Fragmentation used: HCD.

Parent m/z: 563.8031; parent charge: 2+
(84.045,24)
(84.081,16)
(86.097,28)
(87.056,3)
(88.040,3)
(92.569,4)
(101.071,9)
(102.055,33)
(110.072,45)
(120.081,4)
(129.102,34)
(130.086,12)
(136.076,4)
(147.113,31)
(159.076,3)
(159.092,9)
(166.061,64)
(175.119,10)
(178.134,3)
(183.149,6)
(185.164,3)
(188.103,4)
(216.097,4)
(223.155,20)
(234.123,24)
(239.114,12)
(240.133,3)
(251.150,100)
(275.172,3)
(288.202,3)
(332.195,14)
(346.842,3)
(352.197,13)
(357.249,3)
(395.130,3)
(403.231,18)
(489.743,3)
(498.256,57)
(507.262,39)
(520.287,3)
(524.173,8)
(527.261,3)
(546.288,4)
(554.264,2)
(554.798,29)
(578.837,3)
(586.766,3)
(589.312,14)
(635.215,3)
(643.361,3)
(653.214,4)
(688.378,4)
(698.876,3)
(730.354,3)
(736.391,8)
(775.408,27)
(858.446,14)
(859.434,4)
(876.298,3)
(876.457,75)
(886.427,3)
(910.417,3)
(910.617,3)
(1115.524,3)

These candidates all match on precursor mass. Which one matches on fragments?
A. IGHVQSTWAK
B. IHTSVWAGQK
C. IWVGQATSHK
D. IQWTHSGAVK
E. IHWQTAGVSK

Select B (IHTSVWAGQK). Tally of matched b and y ions: 2 for A, 11 for B, 2 for C, 2 for D and 4 for E.

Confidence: 0.99
Fragment ions: 84.05 imm(Q-NH3) | 84.08 imm(K-NH3) | 86.10 imm(L/I) | 101.07 imm(Q) | 110.07 imm(H) | 129.10 y1-H2O | 130.09 y1-NH3 | 147.11 y1 | 159.09 imm(W) | 223.16 a2 | 239.11 int. HT | 251.15 b2 | 275.17 y2 | 332.20 y3 | 352.20 b3 | 403.23 y4 | 498.26 y9-H2O++ | 507.26 y9++ | 520.29 b5-H2O | 554.80 prec-H2O++ | 589.31 y5 | 688.38 y6 | 775.41 y7 | 858.45 y8-H2O | 859.43 y8-NH3 | 876.46 y8